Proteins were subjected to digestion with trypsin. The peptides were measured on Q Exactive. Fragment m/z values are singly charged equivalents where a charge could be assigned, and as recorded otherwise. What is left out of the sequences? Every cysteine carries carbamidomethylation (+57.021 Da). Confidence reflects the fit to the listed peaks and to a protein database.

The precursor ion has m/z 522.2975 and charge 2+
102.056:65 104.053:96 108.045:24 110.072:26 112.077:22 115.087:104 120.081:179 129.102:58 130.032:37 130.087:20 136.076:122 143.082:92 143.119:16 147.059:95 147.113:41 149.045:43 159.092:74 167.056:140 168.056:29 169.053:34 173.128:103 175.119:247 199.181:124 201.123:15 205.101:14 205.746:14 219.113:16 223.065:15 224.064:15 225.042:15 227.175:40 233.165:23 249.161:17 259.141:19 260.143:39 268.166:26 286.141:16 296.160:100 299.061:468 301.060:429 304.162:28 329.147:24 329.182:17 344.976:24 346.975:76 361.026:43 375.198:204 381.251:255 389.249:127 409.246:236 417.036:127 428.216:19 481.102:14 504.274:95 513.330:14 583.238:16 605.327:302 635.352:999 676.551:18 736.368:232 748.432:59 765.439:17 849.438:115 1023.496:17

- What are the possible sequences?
  (pyro)-QALILFAER
Assignment confidence: highly likely, 95%

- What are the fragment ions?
  y5 (635.35) | a4 (381.25) | y1 (175.12) | b4 (409.25) | y3 (375.20) | F immonium (120.08) | b3 (296.16) | E immonium (102.06) | y6 (748.43) | y2 (304.16) | a3 (268.17)